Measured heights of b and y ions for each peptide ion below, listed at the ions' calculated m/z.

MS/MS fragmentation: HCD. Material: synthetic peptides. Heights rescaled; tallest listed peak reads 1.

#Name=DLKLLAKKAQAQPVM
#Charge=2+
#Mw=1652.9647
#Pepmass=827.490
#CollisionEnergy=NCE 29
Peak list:
150.058 ... 0.02 [y1]
229.118 ... 0.02 [b2]
249.127 ... 0.08 [y2]
346.180 ... 1.00 [y3]
357.213 ... 0.11 [b3]
470.297 ... 0.37 [b4]
474.238 ... 0.07 [y4]
545.275 ... 0.01 [y5]
583.381 ... 0.19 [b5]
590.874 ... 0.04 [b11^2+]
649.387 ... 0.04 [y12^2+]
654.419 ... 0.14 [b6]
654.904 ... 0.55 [b12^2+]
673.334 ... 0.02 [y6]
703.430 ... 0.21 [b13^2+]
713.434 ... 0.10 [y13^2+]
752.964 ... 0.56 [b14^2+]
769.976 ... 0.08 [y14^2+]
782.513 ... 0.09 [b7]
872.466 ... 0.10 [y8]
910.608 ... 0.06 [b8]
981.646 ... 0.06 [b9]
1000.561 ... 0.10 [y9]
1071.598 ... 0.17 [y10]
1109.704 ... 0.09 [b10]
1180.741 ... 0.10 [b11]
1184.682 ... 0.14 [y11]
1297.766 ... 0.08 [y12]
1308.800 ... 0.47 [b12]

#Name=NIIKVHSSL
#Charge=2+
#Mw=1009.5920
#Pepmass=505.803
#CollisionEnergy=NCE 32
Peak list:
110.071 ... 0.09 [immonium H]
132.102 ... 0.12 [y1]
219.134 ... 0.14 [y2]
228.134 ... 0.48 [b2]
306.166 ... 0.05 [y3]
335.698 ... 0.03 [y6^2+]
341.218 ... 0.11 [b3]
353.224 ... 0.04 [b6^2+]
392.240 ... 0.12 [y7^2+]
396.740 ... 0.05 [b7^2+]
440.256 ... 0.04 [b8^2+]
443.225 ... 0.43 [y4]
448.782 ... 0.08 [y8^2+]
542.293 ... 0.19 [y5]
568.382 ... 0.07 [b5]
670.388 ... 0.48 [y6]
705.441 ... 0.08 [b6]
783.472 ... 1.00 [y7]
792.473 ... 0.02 [b7]
896.556 ... 0.03 [y8]

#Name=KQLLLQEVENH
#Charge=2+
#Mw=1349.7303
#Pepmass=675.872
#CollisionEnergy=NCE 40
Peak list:
156.077 ... 1.00 [y1]
257.161 ... 0.09 [b2]
270.120 ... 0.23 [y2]
370.245 ... 0.10 [b3]
399.162 ... 0.11 [y3]
483.329 ... 0.05 [b4]
498.231 ... 0.09 [y4]
596.413 ... 0.04 [b5]
627.273 ... 0.04 [y5]
724.472 ... 0.01 [b6]
755.332 ... 0.02 [y6]
853.514 ... 0.03 [b7]
868.416 ... 0.05 [y7]
981.500 ... 0.01 [y8]
1094.584 ... 0.01 [y9]

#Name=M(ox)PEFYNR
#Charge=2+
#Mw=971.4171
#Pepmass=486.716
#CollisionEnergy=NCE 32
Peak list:
175.119 ... 0.28 [y1]
245.095 ... 0.19 [b2]
289.162 ... 0.40 [y2]
374.138 ... 0.11 [b3]
413.198 ... 0.56 [y6^2+]
452.225 ... 0.52 [y3]
521.206 ... 0.03 [b4]
599.294 ... 1.00 [y4]
728.336 ... 0.77 [y5]
825.389 ... 0.71 [y6]

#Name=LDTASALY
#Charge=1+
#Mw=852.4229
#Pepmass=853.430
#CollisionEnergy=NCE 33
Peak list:
182.081 ... 0.12 [y1]
229.118 ... 0.52 [b2]
295.165 ... 0.35 [y2]
330.166 ... 0.83 [b3]
366.202 ... 0.02 [y3]
401.203 ... 0.31 [b4]
488.235 ... 0.31 [b5]
559.272 ... 1.00 [b6]
672.356 ... 0.14 [b7]